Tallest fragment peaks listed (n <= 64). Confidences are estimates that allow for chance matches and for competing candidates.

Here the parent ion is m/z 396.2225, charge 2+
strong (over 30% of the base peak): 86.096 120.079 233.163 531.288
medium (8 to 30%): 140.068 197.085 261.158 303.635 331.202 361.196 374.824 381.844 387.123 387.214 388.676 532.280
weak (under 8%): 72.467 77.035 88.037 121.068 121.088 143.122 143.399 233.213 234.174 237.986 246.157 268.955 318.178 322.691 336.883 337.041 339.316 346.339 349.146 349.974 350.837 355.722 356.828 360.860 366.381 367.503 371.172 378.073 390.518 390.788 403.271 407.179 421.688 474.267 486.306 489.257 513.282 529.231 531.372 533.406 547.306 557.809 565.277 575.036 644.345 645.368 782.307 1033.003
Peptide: FLGIDAR
Reliability: fairly confident, 85%
Monoisotopic mass: 790.4337 Da
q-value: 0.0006
Source protein: (4Fe-4S)-binding protein (HFX_1784, I3R5H8)
Observed mass: 790.430 Da
Interpreted peaks:
531.288: y5
233.163: a2
86.096: imm. L/I
120.079: imm. F
261.158: b2
387.214: precursor-H2O++
246.157: y2
318.178: b3
322.691: y6++
474.267: y4
513.282: y5-H2O

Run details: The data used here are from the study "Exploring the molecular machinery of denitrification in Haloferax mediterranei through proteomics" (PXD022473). The sample material stems from Haloferax mediterranei ATCC 33500. Experimental condition: strain: R-4 (ATCC 33500); material: membrane fraction (detergent micelles); genotype: wild type; treatment: anaerobic with 50 mM nitrate (denitrifying); time: 6 days anaerobic incubation; medium: 20% salt water with 0.5% yeast extract; extract: Triton X-100 solubilised membrane proteins; method: reversed-phase peptide LC, positive ESI QTOF, Auto MS/MS. Peptides were produced with trypsin as the protease. These are CID spectra.